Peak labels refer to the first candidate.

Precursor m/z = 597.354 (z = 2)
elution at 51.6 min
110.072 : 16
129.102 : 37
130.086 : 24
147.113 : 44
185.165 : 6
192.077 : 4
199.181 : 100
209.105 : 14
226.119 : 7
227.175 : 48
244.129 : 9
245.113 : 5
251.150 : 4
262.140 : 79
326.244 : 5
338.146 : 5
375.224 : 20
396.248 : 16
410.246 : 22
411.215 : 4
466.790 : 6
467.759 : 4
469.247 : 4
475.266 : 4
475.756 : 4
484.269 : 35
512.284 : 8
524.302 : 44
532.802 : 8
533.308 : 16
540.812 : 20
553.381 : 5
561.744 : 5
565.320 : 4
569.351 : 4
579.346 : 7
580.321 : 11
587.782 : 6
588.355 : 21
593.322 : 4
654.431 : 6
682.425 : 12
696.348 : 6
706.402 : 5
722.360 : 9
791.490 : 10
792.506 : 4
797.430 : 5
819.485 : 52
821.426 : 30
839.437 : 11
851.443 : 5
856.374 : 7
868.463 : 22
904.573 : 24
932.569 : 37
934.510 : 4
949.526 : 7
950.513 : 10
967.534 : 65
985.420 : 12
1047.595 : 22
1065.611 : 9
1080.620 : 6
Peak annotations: y1 +K = 147.11, y2 +D = 262.14, y3 +I = 375.22, y4 +H = 512.28, y6 +RE = 797.43, y7 +A = 868.46, y8 +V = 967.53, y8(2+) = 484.27, y9 +I = 1080.62, y9(2+) = 540.81, b2 +LI = 227.18, b3 +V = 326.24, b5 +AR = 553.38, b6 +E = 682.43, b7 +H = 819.49, b7(2+) = 410.25, b8 +I = 932.57, b8(2+) = 466.79, b9 +D = 1047.60, b9(2+) = 524.30, y1-H2O = 129.10, y1-NH3 = 130.09, y2-H2O = 244.13, y2-NH3 = 245.11, y7-NH3 = 851.44, y8-H2O = 949.53, y8-NH3 = 950.51, y8-H2O(2+) = 475.27, y8-NH3(2+) = 475.76, a2 = 199.18, a6 = 654.43, a7 = 791.49, a8 = 904.57, prec-H2O(2+) = 588.36, internal HI = 251.15, Imm-H = 110.07
Hits:
1) LIVAREHIDK [99%]
Mods: none
Protein match: Medium-chain specific acyl-CoA dehydrogenase, mitochondrial (ACADM, P11310)
Residues: 409-418
Measured neutral mass: 1192.693 Da

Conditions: Species sampled: Homo sapiens. Recorded for this sample: method: Q Exactive, LC-MS/MS. Protein cleavage by trypsin. Fragmentation was done with HCD.